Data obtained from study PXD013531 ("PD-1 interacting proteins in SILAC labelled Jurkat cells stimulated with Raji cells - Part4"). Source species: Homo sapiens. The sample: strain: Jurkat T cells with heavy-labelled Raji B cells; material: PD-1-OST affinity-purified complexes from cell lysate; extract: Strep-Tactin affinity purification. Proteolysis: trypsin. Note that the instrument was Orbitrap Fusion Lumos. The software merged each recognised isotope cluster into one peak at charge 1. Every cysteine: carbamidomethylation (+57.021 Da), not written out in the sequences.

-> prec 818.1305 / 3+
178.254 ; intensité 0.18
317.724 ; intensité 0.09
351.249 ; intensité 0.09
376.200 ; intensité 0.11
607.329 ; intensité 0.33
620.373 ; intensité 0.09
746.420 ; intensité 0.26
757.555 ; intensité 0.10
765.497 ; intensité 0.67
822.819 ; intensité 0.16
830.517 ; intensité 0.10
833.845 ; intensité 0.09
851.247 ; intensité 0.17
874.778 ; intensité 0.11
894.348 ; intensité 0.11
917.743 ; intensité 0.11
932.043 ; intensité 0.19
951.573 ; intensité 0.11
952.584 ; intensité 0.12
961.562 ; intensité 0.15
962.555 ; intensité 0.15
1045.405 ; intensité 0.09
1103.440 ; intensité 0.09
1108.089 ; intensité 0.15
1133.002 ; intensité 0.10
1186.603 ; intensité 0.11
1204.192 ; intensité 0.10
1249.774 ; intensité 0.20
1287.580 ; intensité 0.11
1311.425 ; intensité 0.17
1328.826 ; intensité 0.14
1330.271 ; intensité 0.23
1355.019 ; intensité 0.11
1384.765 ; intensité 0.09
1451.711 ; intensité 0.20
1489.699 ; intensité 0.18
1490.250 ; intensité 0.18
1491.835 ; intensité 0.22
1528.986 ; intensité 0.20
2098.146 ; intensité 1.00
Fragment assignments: 765.497 y7, 951.573 y8, 1491.835 y13, 746.420 y13²⁺, 2098.146 y19, 620.373 b6, 830.517 b8, 961.562 b9, 607.329 PPAPIM internal, 952.584 y8+i
Top hit: LLQPPAPIMPLDTNWPLLTVSK[+8.0142]
Posterior probability: 90%
Mass error: +0.2 ppm; Intensity explained: 42%; Bond coverage: 6 of 21; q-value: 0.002; Source protein: Coatomer subunit alpha (COPA, P53621); Residues: 794-815; Protein's organism: Homo sapiens; Measured neutral mass: 2451.370 Da